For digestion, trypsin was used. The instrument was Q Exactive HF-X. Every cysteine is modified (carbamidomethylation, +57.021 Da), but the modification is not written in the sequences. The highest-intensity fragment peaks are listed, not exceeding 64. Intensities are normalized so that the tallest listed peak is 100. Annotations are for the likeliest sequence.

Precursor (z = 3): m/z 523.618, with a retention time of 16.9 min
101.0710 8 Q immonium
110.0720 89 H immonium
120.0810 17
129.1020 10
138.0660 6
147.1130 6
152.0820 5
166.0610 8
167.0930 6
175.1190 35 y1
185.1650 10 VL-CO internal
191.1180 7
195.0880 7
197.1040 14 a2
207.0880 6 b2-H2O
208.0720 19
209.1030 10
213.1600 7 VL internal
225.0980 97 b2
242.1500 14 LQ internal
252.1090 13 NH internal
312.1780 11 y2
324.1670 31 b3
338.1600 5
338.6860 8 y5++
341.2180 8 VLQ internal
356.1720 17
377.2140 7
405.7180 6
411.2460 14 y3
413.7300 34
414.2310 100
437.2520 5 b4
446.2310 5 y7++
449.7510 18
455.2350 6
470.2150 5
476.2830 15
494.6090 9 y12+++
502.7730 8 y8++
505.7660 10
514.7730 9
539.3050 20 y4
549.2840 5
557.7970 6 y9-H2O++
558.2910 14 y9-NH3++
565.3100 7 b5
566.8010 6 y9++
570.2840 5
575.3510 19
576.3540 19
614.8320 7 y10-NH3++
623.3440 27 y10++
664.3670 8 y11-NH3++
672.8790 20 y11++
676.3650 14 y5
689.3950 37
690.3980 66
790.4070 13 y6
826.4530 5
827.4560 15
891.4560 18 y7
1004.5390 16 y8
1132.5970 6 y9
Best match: SHVLQLTNHQVHR
Certainty: 99%
PTMs: none
Molecular formula: C67H109N25O19
Theoretical neutral mass: 1567.8332 Da
Matched intensity: 53%
Backbone bonds with an ion: 12 of 12
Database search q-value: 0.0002
Residues the ladder does not order: none
Probable co-eluting peptide: FAHNVVTTR, charge 2, m/z 522.78; its peaks: 356.17 -> b3 | 377.21 -> y3 | 470.22 -> b4 | 476.28 -> y4 | 575.35 -> y5 | 689.40 -> y6 | 826.45 -> y7